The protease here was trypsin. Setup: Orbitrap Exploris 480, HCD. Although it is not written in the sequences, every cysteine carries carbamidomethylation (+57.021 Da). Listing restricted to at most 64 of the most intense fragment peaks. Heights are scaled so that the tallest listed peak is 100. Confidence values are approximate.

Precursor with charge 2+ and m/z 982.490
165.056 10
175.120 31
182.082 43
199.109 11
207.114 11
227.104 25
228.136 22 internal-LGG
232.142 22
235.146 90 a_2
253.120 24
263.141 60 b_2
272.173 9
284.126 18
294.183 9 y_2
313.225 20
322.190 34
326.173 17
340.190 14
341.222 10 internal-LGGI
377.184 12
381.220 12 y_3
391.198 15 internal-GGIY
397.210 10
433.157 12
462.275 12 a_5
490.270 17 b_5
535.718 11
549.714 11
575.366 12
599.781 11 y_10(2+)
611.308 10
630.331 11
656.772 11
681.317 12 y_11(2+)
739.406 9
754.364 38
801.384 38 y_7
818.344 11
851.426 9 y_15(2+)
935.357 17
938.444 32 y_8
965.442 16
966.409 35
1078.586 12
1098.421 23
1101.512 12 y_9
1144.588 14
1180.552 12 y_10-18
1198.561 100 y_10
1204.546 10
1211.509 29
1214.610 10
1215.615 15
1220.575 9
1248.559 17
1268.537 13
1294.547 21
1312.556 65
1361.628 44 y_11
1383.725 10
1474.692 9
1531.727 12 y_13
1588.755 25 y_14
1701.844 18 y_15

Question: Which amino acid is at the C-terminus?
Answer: The residue is lysine (K).

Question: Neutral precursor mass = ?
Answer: 1962.965 Da [(m/z − 1.00728) × 2].

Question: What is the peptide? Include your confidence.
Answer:
1. YVLGGIYPYHGFTDSFK - confident, 99%

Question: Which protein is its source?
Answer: Neutral ceramidase (A0A8R2HNY3), residues 680 to 696; number of other genes with the same peptide: 1.

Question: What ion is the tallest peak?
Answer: You are looking at y_10 at m/z 1198.561, which corresponds to the last 10 residues (PYHGFTDSFK), charge 1+.

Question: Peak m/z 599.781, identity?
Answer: The ion at m/z 599.781 is y_10(2+), corresponding to the last 10 residues (PYHGFTDSFK), charge 2+.

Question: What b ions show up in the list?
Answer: b2 and b5.